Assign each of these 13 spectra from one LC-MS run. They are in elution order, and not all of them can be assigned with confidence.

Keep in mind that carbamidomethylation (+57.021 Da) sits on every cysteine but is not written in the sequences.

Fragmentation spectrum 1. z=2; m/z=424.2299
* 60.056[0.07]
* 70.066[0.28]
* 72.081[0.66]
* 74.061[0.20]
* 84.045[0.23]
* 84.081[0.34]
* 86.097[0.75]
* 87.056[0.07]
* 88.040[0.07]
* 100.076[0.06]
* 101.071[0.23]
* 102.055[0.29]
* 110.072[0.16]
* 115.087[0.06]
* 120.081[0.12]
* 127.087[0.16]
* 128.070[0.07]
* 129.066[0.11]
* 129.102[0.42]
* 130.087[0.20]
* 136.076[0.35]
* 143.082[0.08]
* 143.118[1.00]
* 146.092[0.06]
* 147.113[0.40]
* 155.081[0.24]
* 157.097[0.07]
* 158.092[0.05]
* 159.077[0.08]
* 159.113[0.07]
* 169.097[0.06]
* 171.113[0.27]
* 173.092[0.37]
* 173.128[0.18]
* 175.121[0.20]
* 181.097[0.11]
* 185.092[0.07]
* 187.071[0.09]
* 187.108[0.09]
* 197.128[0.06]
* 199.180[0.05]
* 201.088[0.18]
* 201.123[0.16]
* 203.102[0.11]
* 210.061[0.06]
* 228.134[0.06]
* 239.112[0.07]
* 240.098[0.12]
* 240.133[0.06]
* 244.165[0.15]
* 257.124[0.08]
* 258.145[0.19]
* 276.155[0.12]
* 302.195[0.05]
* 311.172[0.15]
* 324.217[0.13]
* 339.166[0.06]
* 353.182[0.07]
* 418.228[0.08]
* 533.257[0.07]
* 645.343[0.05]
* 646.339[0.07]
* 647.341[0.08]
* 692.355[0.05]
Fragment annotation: 147.113 = y1 | 276.155 = y2 | 418.228 = y4 | 647.341 = y7 | 201.123 = b2 | 129.102 = y1-H2O | 130.087 = y1-NH3 | 258.145 = y2-H2O | 74.061 = a1 | 173.128 = a2 | 72.081 = Imm-V | 84.045 = Imm-E-H2O | 84.081 = Imm-K-NH3 | 102.055 = Imm-E
Candidate sequences:
1. TVSAAAAEK (prob. 60%)
2. something unlisted (prob. 40%)

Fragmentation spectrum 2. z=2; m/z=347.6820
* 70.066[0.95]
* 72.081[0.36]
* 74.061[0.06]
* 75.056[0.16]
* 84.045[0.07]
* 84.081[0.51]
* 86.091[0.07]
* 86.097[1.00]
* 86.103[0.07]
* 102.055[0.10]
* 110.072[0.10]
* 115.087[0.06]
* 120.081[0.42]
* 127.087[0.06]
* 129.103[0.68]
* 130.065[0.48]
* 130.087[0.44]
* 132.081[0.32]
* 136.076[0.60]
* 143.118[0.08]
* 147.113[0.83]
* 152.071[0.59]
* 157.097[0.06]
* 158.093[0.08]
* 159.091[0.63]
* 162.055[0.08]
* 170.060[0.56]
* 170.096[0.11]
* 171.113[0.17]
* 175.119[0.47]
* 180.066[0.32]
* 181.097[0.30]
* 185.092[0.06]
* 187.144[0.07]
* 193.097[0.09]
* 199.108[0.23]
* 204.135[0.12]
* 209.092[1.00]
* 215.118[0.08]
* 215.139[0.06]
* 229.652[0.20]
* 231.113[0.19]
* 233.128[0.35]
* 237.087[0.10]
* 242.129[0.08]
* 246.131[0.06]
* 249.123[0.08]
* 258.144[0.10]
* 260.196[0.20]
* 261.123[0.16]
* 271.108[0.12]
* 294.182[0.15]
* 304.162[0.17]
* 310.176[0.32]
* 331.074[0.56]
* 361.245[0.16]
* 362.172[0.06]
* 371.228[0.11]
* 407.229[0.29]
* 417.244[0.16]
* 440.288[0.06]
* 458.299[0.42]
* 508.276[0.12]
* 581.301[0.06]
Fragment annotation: no ion series assigned
Candidate sequences: no reliable match

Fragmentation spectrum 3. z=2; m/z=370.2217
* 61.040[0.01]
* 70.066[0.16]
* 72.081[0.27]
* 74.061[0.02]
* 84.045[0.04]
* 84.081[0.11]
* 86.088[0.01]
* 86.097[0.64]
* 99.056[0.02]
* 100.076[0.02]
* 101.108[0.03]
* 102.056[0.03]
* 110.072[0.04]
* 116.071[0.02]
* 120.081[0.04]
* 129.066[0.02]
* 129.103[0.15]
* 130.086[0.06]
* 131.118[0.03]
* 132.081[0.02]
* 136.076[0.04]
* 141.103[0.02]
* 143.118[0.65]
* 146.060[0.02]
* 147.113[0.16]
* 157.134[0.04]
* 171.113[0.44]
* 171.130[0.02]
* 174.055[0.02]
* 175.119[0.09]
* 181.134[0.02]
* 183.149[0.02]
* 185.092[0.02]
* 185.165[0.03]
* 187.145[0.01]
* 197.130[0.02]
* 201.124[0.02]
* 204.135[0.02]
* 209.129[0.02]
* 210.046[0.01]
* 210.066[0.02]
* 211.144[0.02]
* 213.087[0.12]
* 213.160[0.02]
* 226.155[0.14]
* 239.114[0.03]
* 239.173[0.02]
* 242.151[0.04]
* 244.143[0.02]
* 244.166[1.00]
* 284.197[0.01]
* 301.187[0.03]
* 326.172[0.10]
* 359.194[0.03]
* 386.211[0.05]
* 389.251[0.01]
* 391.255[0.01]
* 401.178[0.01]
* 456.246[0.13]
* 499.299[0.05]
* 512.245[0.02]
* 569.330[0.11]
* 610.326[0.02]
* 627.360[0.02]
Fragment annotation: 147.113 = y1 | 244.166 = y2 | 359.194 = y3 | 456.246 = y4 | 569.330 = y5 | 171.113 = b2 | 284.197 = b3 | 129.103 = y1-H2O | 130.086 = y1-NH3 | 226.155 = y2-H2O | 143.118 = a2 | 183.149 = LP-CO internal | 185.092 = PD-CO internal | 211.144 = LP internal | 213.087 = PD internal | 326.172 = LPD internal | 70.066 = Imm-P | 84.081 = Imm-K-NH3 | 86.097 = Imm-L/I | 101.108 = Imm-K
Candidate sequences:
1. IGLPDPK (prob. 75%)
2. something unlisted (prob. 25%)

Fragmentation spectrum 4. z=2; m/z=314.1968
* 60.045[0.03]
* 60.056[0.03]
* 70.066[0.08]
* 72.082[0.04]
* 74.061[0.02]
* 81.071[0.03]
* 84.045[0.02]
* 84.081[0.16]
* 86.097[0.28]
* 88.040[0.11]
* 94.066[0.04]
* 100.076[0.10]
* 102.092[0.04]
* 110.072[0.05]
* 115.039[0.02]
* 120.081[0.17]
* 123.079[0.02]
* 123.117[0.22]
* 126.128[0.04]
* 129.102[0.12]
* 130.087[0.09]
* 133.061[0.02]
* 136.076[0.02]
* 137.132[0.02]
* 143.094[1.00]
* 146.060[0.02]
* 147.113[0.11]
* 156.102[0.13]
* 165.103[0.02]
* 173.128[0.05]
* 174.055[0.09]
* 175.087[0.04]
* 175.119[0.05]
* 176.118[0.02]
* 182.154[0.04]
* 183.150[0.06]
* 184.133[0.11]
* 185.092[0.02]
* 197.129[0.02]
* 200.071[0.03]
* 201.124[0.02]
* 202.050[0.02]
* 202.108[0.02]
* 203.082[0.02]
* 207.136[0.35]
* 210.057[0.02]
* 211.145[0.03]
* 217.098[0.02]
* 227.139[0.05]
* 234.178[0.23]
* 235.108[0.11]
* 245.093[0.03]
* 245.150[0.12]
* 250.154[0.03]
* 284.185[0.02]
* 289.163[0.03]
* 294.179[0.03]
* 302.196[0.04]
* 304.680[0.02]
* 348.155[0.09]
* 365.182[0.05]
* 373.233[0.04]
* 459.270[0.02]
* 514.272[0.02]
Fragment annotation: no ion series assigned
Candidate sequences: no confident match

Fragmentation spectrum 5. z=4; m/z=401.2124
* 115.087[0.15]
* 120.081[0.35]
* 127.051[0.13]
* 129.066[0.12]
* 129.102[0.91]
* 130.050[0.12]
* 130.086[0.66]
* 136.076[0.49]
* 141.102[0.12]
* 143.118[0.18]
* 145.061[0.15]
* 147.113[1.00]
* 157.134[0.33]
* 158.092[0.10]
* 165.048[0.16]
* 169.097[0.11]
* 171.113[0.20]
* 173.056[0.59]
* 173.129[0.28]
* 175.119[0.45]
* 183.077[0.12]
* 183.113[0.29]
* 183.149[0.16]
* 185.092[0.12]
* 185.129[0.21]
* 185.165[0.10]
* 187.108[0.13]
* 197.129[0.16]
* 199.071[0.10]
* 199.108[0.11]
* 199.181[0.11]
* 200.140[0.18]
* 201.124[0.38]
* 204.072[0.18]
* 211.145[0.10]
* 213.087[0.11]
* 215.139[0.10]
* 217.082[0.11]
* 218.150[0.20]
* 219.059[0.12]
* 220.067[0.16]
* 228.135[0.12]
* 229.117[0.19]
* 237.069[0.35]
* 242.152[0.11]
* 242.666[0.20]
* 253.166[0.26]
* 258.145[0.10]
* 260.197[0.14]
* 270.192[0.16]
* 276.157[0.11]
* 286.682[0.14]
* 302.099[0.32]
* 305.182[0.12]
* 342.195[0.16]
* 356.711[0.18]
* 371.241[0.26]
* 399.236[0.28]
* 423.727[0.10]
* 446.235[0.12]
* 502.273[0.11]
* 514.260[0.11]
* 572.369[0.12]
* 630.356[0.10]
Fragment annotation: 147.113 = y1 | 218.150 = y2 | 305.182 = y3 | 342.195 = y6(2+) | 423.727 = y7(2+) | 270.192 = b2 | 399.236 = b3 | 129.102 = y1-H2O | 130.086 = y1-NH3 | 200.140 = y2-H2O | 201.124 = y2-NH3 | 253.166 = b2-NH3 | 371.241 = a3 | 514.260 = RELD internal | 136.076 = Imm-Y
Candidate sequences:
1. IRELDEYHQLSAK (prob. 90%)
Mods: none
Precursor mass error: -0.3 ppm
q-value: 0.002
Order not shown by the fragments: I1-R2, L4-E6, H8-L10

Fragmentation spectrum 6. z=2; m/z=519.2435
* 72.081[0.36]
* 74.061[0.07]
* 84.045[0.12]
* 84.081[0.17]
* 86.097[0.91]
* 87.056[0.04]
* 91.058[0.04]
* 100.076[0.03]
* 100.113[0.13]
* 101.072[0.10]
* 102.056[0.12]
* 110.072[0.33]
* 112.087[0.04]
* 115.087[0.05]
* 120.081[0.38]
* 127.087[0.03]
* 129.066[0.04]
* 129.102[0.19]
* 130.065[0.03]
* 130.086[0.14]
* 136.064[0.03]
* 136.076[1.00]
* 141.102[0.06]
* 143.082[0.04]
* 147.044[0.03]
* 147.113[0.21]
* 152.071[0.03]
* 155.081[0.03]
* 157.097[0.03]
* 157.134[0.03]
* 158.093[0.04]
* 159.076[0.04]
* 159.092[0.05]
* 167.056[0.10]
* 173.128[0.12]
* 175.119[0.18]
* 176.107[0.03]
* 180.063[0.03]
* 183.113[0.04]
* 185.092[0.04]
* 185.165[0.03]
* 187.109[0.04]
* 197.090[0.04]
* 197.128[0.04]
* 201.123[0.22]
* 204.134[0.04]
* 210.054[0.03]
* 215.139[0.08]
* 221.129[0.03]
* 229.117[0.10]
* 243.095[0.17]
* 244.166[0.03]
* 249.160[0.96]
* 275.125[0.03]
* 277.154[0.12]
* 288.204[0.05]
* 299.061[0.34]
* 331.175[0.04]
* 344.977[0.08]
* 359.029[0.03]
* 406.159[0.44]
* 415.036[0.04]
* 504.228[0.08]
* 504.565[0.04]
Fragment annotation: no ion series assigned
Candidate sequences: unassigned

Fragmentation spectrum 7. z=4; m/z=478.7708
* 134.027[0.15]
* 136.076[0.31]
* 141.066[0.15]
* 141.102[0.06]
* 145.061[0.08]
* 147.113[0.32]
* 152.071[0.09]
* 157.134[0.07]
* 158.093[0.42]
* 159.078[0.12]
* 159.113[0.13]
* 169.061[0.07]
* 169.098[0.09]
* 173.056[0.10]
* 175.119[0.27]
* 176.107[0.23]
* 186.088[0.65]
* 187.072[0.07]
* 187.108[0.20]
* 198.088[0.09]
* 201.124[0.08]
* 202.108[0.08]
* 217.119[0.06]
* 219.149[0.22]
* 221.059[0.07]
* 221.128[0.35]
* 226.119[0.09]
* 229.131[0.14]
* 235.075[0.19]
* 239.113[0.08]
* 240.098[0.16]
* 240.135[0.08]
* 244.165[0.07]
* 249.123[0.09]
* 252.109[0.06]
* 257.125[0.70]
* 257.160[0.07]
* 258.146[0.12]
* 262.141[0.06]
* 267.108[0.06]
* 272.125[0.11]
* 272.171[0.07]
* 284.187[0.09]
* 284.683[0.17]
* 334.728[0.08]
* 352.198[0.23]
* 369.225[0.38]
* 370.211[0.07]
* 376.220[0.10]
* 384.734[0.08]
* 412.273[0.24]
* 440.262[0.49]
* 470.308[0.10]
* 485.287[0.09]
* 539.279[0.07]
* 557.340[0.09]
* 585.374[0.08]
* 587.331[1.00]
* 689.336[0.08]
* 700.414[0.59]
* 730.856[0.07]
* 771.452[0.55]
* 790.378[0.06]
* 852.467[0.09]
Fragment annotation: no ion series assigned
Candidate sequences: none found

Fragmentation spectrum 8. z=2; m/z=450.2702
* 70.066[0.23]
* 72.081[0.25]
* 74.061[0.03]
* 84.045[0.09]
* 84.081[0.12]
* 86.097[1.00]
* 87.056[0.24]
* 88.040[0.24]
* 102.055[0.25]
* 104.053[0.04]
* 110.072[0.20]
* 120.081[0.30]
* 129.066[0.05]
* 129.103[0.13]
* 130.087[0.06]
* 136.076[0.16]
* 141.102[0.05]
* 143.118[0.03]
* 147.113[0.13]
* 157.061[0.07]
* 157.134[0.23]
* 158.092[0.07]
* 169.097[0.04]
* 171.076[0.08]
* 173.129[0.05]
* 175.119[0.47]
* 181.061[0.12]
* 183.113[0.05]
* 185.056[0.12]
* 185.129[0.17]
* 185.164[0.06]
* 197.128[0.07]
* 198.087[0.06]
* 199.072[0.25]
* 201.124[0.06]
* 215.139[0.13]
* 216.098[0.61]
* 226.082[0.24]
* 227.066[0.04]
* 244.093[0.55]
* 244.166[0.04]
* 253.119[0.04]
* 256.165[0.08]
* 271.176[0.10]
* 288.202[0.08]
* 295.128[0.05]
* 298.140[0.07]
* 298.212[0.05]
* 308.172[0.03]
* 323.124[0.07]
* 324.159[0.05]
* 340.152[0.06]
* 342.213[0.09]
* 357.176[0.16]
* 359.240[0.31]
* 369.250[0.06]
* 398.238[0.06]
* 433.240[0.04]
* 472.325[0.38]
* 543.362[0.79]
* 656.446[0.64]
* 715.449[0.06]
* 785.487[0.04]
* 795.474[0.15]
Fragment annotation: 175.119 = y1 | 288.202 = y2 | 359.240 = y3 | 472.325 = y4 | 543.362 = y5 | 656.446 = y6 | 785.487 = y7 | 244.093 = b2 | 357.176 = b3 | 158.092 = y1-NH3 | 271.176 = y2-NH3 | 342.213 = y3-NH3 | 226.082 = b2-H2O | 227.066 = b2-NH3 | 340.152 = b3-NH3 | 87.056 = a1 | 216.098 = a2 | 157.134 = LA-CO internal | 185.129 = LA internal | 256.165 = ALA internal | 298.212 = LAL internal | 369.250 = LALA internal | 84.045 = Imm-E-H2O | 86.097 = Imm-L/I | 102.055 = Imm-E
Candidate sequences:
1. NELALAIR (prob. 98%)
Mods: none
Precursor mass error: +2.5 ppm
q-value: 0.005
Order not shown by the fragments: none

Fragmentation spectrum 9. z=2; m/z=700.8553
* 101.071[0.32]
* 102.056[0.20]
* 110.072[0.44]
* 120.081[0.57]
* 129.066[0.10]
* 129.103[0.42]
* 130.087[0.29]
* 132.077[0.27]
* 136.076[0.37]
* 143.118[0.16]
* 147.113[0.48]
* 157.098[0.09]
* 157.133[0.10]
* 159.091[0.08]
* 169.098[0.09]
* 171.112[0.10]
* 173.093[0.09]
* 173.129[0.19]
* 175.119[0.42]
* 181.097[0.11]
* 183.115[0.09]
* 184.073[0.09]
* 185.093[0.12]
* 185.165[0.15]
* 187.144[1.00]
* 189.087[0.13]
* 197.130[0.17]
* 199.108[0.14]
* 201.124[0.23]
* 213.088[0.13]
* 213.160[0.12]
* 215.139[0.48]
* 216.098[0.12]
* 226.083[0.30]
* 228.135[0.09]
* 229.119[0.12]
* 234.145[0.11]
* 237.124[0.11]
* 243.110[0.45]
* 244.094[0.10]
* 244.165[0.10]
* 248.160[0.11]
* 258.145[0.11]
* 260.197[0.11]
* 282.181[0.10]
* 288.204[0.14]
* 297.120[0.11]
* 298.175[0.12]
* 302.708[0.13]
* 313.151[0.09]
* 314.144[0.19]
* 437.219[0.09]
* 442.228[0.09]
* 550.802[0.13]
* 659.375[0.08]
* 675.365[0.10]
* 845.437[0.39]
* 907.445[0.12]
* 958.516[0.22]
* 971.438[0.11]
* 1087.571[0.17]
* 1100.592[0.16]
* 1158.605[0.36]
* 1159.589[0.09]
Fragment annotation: 175.119 = y1 | 288.204 = y2 | 659.375 = y5 | 845.437 = y7 | 958.516 = y8 | 1087.571 = y9 | 1158.605 = y10 | 243.110 = b2 | 314.144 = b3 | 226.083 = b2-NH3 | 297.120 = b3-NH3 | 442.228 = QAEL internal | 101.071 = Imm-Q | 102.056 = Imm-E
Candidate sequences:
1. NQAELGELEEIR (prob. 95%)
Mods: none
Precursor mass error: +1.2 ppm
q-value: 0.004
Order not shown by the fragments: N1-Q2, G6-E7, L8-E10

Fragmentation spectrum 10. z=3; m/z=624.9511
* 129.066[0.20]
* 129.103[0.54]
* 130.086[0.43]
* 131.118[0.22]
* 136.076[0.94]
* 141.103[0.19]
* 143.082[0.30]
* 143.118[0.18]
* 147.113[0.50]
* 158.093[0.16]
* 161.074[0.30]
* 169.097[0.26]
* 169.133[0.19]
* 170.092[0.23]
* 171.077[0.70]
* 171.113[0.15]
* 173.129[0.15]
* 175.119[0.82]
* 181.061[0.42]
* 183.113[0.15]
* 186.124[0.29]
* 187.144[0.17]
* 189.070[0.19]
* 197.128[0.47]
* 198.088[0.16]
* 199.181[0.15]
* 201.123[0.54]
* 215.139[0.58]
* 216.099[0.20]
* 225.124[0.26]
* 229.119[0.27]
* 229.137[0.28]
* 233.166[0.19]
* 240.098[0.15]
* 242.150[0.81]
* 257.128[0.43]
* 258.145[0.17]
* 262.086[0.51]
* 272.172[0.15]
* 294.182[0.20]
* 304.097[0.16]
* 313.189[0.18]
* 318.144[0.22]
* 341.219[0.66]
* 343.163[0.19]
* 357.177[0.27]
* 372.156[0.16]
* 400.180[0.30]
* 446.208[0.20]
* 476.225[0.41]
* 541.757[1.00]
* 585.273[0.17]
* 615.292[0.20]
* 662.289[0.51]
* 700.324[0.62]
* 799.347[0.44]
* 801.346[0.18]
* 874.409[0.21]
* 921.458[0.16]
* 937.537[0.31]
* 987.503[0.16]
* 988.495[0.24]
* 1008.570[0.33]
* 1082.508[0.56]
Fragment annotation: no ion series assigned
Candidate sequences: unknown

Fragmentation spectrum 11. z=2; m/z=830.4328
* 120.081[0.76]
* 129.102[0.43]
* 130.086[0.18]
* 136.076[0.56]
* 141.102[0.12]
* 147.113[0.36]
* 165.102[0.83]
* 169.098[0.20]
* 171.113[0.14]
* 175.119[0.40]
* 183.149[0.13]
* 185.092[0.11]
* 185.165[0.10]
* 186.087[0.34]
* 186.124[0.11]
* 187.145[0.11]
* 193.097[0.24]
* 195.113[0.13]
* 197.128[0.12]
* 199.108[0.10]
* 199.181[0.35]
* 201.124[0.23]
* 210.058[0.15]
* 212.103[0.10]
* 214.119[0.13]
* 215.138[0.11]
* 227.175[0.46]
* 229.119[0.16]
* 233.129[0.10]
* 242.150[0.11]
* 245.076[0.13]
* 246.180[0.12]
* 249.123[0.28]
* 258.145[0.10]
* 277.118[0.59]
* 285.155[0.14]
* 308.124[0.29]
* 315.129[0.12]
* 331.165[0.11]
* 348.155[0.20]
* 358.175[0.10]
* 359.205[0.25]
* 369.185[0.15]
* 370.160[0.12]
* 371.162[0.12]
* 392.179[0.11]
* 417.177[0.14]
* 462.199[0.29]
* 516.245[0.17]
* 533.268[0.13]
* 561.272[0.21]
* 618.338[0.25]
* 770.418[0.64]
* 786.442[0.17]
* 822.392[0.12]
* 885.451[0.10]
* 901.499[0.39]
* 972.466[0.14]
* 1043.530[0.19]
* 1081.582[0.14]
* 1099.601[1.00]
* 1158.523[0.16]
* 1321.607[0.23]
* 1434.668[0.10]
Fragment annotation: 147.113 = y1 | 901.499 = y8 | 1099.601 = y10 | 277.118 = b2 | 348.155 = b3 | 462.199 = b4 | 561.272 = b5 | 129.102 = y1-H2O | 130.086 = y1-NH3 | 786.442 = y7-H2O | 1081.582 = y10-H2O | 249.123 = a2 | 533.268 = a5 | 285.155 = ANV internal | 315.129 = EAN internal | 120.081 = Imm-F
Candidate sequences:
1. FEANVPTPSVEQTLK (prob. 90%)
Mods: none
Precursor mass error: -0.3 ppm
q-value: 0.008
Order not shown by the fragments: F1-E2, P6-T7, P8-L14

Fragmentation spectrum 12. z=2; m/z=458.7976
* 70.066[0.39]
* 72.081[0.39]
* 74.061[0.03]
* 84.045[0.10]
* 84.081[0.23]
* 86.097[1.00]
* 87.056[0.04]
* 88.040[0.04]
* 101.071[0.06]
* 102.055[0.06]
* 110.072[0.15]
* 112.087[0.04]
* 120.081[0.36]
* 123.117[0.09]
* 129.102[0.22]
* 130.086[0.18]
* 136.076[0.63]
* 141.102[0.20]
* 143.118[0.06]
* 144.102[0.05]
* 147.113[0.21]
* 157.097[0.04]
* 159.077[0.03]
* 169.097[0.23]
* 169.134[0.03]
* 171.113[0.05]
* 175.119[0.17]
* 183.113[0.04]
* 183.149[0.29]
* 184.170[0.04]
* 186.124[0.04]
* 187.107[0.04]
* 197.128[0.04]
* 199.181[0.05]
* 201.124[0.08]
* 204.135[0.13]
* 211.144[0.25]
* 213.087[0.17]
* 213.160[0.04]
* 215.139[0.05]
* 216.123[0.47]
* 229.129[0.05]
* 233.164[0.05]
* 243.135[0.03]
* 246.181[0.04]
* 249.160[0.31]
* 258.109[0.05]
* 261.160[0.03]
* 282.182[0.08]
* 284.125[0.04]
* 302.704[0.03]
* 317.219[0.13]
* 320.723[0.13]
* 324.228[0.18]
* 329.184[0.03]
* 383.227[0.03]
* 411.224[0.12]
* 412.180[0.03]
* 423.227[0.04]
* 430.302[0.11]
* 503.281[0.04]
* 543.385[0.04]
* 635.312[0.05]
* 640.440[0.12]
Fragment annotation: 147.113 = y1 | 204.135 = y2 | 317.219 = y3 | 430.302 = y4 | 543.385 = y5 | 640.440 = y6 | 320.723 = y6(2+) | 129.102 = y1-H2O | 130.086 = y1-NH3 | 186.124 = y2-H2O | 187.107 = y2-NH3 | 249.160 = a2 | 324.228 = PII internal | 70.066 = Imm-P | 84.081 = Imm-K-NH3 | 86.097 = Imm-L/I | 136.076 = Imm-Y
Candidate sequences:
1. LYPIILGK (prob. 95%)
Mods: none
Precursor mass error: +1.4 ppm
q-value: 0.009
Order not shown by the fragments: L1-Y2

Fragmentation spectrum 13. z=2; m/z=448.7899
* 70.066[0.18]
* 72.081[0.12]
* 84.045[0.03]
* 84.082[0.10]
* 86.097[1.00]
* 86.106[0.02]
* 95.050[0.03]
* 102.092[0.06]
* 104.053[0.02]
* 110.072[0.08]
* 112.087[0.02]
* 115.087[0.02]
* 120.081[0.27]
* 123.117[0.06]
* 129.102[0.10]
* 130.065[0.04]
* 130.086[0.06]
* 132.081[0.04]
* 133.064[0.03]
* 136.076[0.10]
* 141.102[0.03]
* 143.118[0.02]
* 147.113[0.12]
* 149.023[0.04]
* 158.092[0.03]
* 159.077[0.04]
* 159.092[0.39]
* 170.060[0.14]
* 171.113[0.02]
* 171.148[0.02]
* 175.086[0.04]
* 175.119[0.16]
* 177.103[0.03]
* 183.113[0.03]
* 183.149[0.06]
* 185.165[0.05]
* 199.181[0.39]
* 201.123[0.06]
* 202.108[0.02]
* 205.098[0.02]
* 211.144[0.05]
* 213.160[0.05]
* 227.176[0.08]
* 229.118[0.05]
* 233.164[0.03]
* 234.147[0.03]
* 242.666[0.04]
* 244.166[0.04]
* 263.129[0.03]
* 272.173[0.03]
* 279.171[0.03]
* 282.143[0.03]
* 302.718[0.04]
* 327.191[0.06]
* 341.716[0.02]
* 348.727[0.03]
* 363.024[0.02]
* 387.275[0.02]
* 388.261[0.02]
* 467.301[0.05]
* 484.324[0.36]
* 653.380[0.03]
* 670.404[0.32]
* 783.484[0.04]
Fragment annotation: 175.119 = y1 | 387.275 = y3 | 484.324 = y4 | 242.666 = y4(2+) | 670.404 = y5 | 783.484 = y6 | 227.176 = b2 | 158.092 = y1-NH3 | 467.301 = y4-NH3 | 653.380 = y5-NH3 | 327.191 = y5-NH3(2+) | 199.181 = a2 | 183.149 = PL-CO internal | 185.165 = LV-CO internal | 211.144 = PL internal | 213.160 = LV internal | 70.066 = Imm-P | 72.081 = Imm-V | 86.097 = Imm-L/I | 112.087 = Imm-R-NH3 | 159.092 = Imm-W
Candidate sequences:
1. IIWPLVR (prob. 80%)
2. something unlisted (prob. 20%)

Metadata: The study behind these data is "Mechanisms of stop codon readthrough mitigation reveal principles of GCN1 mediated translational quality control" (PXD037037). The study covers Caenorhabditis elegans and Homo sapiens. Enzymatic digestion was performed using trypsin. Precursors were fragmented using HCD; instrument: Q Exactive HF.